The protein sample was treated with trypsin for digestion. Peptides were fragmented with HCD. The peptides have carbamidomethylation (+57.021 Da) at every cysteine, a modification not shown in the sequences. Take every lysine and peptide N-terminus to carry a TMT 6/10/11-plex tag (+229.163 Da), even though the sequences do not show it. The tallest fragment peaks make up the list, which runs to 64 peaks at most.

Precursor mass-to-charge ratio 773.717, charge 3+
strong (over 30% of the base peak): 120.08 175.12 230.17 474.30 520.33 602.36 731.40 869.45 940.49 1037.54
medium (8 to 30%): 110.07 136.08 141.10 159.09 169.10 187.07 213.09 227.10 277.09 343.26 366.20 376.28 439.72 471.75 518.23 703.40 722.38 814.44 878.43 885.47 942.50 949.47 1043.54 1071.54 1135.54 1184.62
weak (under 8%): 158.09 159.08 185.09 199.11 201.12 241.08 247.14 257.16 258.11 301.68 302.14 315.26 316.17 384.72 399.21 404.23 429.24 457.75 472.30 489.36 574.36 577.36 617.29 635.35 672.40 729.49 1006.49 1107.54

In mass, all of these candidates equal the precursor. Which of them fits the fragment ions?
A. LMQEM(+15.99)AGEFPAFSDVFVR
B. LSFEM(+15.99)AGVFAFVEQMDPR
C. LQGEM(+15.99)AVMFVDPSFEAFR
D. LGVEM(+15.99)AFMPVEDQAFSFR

Answer: A
Match counts for b and y ions: 16 for A, 3 for B, 2 for C and 2 for D.

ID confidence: confident
Interpreted peaks:
immonium F 120.08
int. PA-CO 141.10
y1-NH3 158.09
int. GE-CO 159.08
int. PA 169.10
y1 175.12
int. GE 187.07
tag ion 230.17
int. VF 247.14
y2-NH3 257.16
int. QE 258.11
int. EM(+15.99) 277.09
int. SDV 302.14
a1 315.26
int. FPA 316.17
b1 343.26
y3-NH3 404.23
b2 474.30
int. PAFSD 518.23
y4 520.33
a3 574.36
b3 602.36
int. PAFSDV 617.29
y5 635.35
a4 703.40
y6 722.38
b4 731.40
b5-CH4SO 814.44
y7 869.45
b5 878.43
b6-CH4SO 885.47
y8 940.49
b7-CH4SO 942.50
b6 949.47
b7 1006.49
y9 1037.54
b8-CH4SO 1071.54
a8 1107.54
b8 1135.54
y10 1184.62